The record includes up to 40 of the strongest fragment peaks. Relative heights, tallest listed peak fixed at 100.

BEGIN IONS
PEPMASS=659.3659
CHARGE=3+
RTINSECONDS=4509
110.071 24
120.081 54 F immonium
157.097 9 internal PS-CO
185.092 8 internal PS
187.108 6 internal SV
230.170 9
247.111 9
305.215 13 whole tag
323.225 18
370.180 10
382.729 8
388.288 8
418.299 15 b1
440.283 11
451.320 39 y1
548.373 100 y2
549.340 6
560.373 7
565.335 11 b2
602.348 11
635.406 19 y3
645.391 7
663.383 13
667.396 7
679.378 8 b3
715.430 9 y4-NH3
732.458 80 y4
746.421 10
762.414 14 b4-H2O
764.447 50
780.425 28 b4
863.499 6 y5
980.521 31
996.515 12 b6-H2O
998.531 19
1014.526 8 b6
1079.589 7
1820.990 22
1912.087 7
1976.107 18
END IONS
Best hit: [+304.2071]-IM[+15.9949]NTFSVMPSPK[+304.2071] [high, 98%]
Bonds covered: 10 of 11; Measured neutral mass: 1975.076 Da; Residues whose order the peaks leave open: F5-S6

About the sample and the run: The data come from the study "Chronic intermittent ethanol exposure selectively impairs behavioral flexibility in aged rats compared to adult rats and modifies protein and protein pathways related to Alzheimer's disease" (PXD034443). In terms of species, the sample is from Rattus norvegicus. Experimental condition: material: hippocampus; time: young adult (8 weeks old at start); tmt mix: ethanol gavage and water gavage rats; fraction: 24. The protease here was trypsin. The measurements were made on Q Exactive HF.